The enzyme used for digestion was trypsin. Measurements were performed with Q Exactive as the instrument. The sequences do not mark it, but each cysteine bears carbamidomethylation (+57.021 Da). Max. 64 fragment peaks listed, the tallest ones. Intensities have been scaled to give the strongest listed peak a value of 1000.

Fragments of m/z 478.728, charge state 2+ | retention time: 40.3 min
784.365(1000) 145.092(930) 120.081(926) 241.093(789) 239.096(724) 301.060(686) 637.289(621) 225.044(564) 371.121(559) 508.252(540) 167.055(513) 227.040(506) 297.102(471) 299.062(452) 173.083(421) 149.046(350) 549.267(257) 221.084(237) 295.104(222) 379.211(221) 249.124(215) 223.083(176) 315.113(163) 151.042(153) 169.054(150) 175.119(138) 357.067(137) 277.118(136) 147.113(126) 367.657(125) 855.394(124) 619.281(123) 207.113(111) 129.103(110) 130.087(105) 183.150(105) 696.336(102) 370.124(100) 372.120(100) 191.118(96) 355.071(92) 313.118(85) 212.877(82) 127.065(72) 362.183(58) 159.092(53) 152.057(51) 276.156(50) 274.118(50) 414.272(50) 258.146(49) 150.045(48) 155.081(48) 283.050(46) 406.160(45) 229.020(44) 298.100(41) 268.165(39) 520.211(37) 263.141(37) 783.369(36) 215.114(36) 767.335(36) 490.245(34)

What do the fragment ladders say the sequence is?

Precursor: m/z 478.728; charge: 2+; neutral mass: 955.441 Da.

y series from the C-terminal end, starting value H2O + H+ (19.018):
y1 175.119: +156.101 = R
y3 379.211: +204.092 = possibly F + G (order not shown)
y4 508.252: +129.041 = E
y5 637.289: +129.037 = E
y6 784.365: +147.076 = F
y7 855.394: +71.029 = A
Last y ion to MH+: 101.05 = T

Reading, N- to C-terminus: TAFEE[204.092 Da]R (unresolved stretches are given as masses).

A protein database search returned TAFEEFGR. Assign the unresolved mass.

- FG: calculated 204.090, observed 204.092
The peptide's calculated mass is 955.440 Da.

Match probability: 99%
Labelled peaks:
175.119,y1
379.211,y3
508.252,y4
637.289,y5
784.365,y6
855.394,y7
215.114,y2-NH3
362.183,y3-NH3
490.245,y4-H2O
619.281,y5-H2O
767.335,y6-NH3
155.081,b2-H2O
406.160,internal FEE
120.081,Imm-F